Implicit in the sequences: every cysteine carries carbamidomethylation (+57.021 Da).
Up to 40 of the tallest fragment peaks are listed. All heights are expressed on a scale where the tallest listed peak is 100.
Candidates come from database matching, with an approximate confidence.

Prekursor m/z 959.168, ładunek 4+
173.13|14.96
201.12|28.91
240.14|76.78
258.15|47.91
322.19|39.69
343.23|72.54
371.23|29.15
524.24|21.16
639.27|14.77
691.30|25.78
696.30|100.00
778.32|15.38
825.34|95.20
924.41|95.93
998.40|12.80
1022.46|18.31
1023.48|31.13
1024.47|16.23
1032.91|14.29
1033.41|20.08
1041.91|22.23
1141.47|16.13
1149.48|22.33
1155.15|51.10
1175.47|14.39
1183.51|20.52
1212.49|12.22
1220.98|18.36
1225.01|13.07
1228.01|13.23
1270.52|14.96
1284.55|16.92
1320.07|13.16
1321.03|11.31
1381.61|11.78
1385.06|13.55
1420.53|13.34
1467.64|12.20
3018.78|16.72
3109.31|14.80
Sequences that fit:
1. VTGLPGDCTPCTCPHHPPFSFSPTCVVEGDSDFR, 90%
Modifications: only the fixed ones
Chemical formula: C164H241N45O54S4
Theoretical neutral mass: 3832.6378 Da
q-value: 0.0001
Protein's organism: Mus musculus
Fragment ions: {"173.13": "a2", "201.12": "b2", "240.14": "b3-H2O", "258.15": "b3", "322.19": "y2", "343.23": "a4", "371.23": "b4", "524.24": "y4", "639.27": "y5", "691.30": "y12(2+)", "696.30": "y6", "825.34": "y7", "924.41": "y8", "1022.46": "y18(2+)", "1023.48": "y9", "1155.15": "y30(3+)", "1183.51": "y10", "1284.55": "y11", "1381.61": "y12"}

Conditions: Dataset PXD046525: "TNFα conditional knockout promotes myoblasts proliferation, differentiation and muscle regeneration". The sample was sourced from Mus musculus. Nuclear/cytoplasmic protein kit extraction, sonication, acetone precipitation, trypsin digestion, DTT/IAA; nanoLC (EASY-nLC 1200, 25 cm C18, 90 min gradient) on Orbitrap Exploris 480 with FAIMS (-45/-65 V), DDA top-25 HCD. Recorded for this sample: material: primary myoblasts; genotype: floxed control (Tnf flox); time: 2 days differentiation; extract: cytoplasmic protein fraction. Digest: trypsin. Mass spectrometer: Orbitrap Exploris 480. Fragmentation method: HCD.